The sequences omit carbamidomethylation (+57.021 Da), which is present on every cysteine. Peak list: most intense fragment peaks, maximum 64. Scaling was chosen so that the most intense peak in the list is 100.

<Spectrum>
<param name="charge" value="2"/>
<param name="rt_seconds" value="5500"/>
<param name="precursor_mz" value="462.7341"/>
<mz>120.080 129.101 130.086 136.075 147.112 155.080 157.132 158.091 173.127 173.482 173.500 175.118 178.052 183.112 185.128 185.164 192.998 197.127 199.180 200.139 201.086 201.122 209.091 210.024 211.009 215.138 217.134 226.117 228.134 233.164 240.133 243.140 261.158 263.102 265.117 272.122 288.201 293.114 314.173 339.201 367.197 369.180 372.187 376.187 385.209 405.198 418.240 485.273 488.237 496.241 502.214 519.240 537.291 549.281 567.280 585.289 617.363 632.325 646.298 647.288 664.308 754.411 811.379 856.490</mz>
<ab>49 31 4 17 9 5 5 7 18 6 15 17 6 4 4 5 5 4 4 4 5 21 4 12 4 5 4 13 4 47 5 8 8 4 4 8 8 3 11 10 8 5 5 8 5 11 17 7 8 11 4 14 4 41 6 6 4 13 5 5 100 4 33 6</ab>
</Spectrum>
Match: LFDMSGVR
Certainty: confident
Chemical formula: C40H65N11O12S
Monoisotopic mass: 923.4535 Da
Share of listed intensity explained: 46%
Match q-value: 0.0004
Species: Mus musculus
Order taken from the database: S5-V7
Explained peaks: {"y1": 175.118, "y4": 418.240, "y5": 549.281, "y6": 664.308, "y7": 811.379, "b2": 261.158, "b3": 376.187, "y1-NH3": 158.091, "y6-H2O": 646.298, "y6-NH3": 647.288, "a2": 233.164, "FD internal": 263.102, "imm. F": 120.080}

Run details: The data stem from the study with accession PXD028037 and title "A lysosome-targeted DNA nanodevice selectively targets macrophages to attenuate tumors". The sample was prepared from Mus musculus. Protein digestion was performed with trypsin. For these measurements the instrument was Orbitrap Fusion Lumos and fragmentation was done by HCD.